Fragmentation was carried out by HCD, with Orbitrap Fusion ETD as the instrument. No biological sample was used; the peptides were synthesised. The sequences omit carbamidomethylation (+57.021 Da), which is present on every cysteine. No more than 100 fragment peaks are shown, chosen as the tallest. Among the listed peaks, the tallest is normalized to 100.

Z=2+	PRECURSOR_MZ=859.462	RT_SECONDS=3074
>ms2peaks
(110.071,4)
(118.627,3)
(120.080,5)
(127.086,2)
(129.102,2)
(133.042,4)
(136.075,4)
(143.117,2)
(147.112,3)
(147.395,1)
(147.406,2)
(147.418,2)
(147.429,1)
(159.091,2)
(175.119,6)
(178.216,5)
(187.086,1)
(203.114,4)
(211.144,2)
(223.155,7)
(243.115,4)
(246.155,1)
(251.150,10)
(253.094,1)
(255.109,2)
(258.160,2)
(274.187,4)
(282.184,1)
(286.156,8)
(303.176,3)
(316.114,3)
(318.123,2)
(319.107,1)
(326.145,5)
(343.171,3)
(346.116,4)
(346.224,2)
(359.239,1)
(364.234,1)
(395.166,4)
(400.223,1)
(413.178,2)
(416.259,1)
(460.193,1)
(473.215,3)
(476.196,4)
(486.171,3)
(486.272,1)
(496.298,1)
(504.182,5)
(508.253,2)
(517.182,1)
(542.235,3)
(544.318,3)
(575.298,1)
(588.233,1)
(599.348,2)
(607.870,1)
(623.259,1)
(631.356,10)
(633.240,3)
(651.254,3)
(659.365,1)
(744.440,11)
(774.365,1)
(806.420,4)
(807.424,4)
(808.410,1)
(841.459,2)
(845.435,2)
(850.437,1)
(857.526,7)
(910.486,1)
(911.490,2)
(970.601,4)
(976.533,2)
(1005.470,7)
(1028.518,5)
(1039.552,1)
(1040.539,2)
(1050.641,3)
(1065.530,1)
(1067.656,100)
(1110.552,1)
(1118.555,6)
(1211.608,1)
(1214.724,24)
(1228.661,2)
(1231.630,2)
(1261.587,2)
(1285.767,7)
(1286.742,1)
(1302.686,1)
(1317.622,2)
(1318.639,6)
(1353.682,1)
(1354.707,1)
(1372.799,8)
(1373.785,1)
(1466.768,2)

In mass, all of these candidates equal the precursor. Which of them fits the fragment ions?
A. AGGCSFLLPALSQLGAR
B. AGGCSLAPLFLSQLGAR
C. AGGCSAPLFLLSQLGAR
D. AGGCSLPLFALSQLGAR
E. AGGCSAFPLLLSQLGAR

E: AGGCSAFPLLLSQLGAR. Matched b and y fragment ions: 11 for A, 11 for B, 15 for C, 11 for D and 17 for E.

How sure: 0.90
Annotation: y1+ at 175.119, y2+ at 246.155, y3+ at 303.176, y4+ at 416.259, y5+ at 544.318, y6+ at 631.356, y7+ at 744.440, y8+ at 857.526, y9+ at 970.601, y10+ at 1067.656, y11+ at 1214.724, y11++ at 607.870, y12+ at 1285.767, y13+ at 1372.799, b4+ at 346.116, b6+ at 504.182, b7+ at 651.254, y3-NH3+ at 286.156, y10-NH3+ at 1050.641, y11-NH3++ at 599.348, b6-H2O+ at 486.171, b7-H2O+ at 633.240, a4+ at 318.123, a6+ at 476.196, a7+ at 623.259, prec-H2O++ at 850.437, internal-PL at 211.144, internal-CSA at 319.107, immonium F at 120.080, immonium C(cam) at 133.042, y13+ iso1 at 1373.785